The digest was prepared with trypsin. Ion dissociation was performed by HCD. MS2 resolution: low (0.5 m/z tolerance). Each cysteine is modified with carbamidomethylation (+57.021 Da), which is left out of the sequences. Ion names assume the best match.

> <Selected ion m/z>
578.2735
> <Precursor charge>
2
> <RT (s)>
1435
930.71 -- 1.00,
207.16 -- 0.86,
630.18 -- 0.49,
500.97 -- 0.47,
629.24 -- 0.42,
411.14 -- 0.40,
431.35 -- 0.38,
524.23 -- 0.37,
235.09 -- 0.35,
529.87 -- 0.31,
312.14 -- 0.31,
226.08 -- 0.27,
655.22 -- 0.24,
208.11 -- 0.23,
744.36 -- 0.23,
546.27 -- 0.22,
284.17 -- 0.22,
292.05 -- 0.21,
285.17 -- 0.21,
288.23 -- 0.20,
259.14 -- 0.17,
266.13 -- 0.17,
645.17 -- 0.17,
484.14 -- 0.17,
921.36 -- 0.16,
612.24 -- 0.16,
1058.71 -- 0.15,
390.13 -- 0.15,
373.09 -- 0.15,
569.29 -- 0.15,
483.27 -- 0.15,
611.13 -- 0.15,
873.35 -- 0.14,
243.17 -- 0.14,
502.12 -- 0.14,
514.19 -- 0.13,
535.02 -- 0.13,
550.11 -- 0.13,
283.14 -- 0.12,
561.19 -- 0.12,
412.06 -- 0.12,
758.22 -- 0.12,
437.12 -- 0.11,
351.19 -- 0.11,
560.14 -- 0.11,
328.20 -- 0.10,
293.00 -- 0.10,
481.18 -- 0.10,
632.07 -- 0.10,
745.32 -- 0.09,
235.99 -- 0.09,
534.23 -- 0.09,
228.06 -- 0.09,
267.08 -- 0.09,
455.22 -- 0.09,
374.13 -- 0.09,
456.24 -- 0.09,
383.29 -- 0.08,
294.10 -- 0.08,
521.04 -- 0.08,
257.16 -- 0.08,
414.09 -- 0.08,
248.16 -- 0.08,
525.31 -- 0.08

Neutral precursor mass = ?
1154.532 Da, i.e. (m/z − 1.00728) × 2.

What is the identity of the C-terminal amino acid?
Arginine, i.e. R.

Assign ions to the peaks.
{"y2 +HR": 312.14, "y3 +V": 411.14, "y4 +I": 524.23, "y5 +M": 655.22, "y5^2+": 328.20, "b2 +(pyro)-QM(ox)": 259.14, "b3 +N": 373.09, "b4 +Q": 500.97, "b5 +M": 632.07, "b4-17": 484.14, "precursor-18^2+": 569.29, "y3 iso1": 412.06, "b4 iso1": 502.12, "y4 iso1": 525.31}

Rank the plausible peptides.
(pyro)-QM(ox)NQMIVHR (high)

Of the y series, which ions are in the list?
y2, y3, y4 and y5.

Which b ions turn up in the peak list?
b2, b3, b4 and b5.

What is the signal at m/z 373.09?
Ion b3 is the peak at m/z 373.09: the first 3 residues (QMN), charge 1+.

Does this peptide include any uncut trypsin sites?
No.